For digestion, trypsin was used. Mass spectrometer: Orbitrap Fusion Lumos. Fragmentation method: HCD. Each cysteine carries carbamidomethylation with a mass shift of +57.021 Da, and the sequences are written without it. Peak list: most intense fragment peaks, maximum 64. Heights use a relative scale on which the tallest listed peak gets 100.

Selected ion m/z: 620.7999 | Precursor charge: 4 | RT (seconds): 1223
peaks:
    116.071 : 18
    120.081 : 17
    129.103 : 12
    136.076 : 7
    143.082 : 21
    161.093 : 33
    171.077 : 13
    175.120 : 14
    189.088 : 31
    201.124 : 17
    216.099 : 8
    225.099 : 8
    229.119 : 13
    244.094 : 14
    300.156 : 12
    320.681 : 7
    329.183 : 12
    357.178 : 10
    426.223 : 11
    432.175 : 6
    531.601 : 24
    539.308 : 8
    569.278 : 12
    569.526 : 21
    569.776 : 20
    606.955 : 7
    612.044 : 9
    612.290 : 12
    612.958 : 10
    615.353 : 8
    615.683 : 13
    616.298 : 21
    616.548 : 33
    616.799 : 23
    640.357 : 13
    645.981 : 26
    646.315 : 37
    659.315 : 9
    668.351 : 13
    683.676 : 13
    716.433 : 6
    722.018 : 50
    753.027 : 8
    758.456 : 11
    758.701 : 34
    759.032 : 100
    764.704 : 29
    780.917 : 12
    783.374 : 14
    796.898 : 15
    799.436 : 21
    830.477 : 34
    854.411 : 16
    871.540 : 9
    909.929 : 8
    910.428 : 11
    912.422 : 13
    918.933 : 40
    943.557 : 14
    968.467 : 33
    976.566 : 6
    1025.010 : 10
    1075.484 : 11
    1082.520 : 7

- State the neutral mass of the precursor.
  From (m/z − 1.00728) × 4 we get 2479.170 Da.

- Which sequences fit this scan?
  STQDIVEDFKNKYEDEINHR [high]

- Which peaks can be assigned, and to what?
  immonium F = 120.08 | immonium Y = 136.08 | a2 = 161.09 | b2-18 = 171.08 | y1 = 175.12 | b2 = 189.09 | int. DI-28 = 201.12 | int. QD-28 = 216.10 | int. DI = 229.12 | int. QD = 244.09 | int. QDI = 357.18 | y3 = 426.22 | b4 = 432.18 | y12^3 = 531.60 | y4 = 539.31 | y14^3 = 612.96 | parent-18^4 = 616.30 | parent-17^4 = 616.55 | parent-17^4+i = 616.80 | y15^3 = 645.98 | y15^3+i = 646.32 | y10^2 = 659.32 | y5 = 668.35 | y16^3 = 683.68 | y17^3 = 722.02 | y18^3 = 764.70 | y6 = 783.37 | y12^2 = 796.90 | y13^2 = 854.41 | y14-18^2 = 909.93 | y14-17^2 = 910.43 | y7 = 912.42 | y14^2 = 918.93 | y15^2 = 968.47 | y16^2 = 1025.01 | y8 = 1075.48 | y17^2 = 1082.52